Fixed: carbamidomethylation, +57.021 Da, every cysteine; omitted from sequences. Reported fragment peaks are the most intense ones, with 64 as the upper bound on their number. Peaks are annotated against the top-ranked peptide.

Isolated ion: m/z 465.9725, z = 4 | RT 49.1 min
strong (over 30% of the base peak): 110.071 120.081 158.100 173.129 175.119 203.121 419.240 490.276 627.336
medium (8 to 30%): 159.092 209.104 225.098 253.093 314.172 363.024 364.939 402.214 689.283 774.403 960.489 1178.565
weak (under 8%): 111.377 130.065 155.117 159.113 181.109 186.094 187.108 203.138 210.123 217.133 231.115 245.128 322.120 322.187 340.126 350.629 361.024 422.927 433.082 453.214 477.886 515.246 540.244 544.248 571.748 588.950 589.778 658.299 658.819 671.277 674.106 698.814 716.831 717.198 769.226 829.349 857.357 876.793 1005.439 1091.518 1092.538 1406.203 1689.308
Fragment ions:
- 110.071: imm(H)
- 120.081: imm(F)
- 159.092: imm(W)
- 159.113: internal VS-CO
- 175.119: y1+
- 181.109: internal HA-CO
- 187.108: internal VS
- 203.121: a2+
- 209.104: internal HA
- 210.123: y3++
- 217.133: internal PF-CO
- 225.098: internal HS
- 231.115: b2+
- 245.128: internal PF
- 253.093: internal DH
- 314.172: y5++
- 322.187: y2+
- 340.126: internal DHS
- 402.214: y3-NH3+
- 419.240: y3+
- 490.276: y4+
- 515.246: y12+++
- 589.778: y9++
- 627.336: y5+
- 774.403: y6+
- 960.489: y7+
- 1091.518: y8+
- 1178.565: y9+
Proposed peptide: MVSLDHSMWFHAPFR, confident, 99%
PTMs: none; Monoisotopic mass: 1859.8600 Da; Matched intensity: 68%; Source protein: Acyl-coenzyme A thioesterase 8 (ACOT8, O14734); Position in protein: 252-266; Organism: Homo sapiens; Precursor neutral mass: 1859.861 Da

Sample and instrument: Species: Homo sapiens. Fragmentation mode: HCD.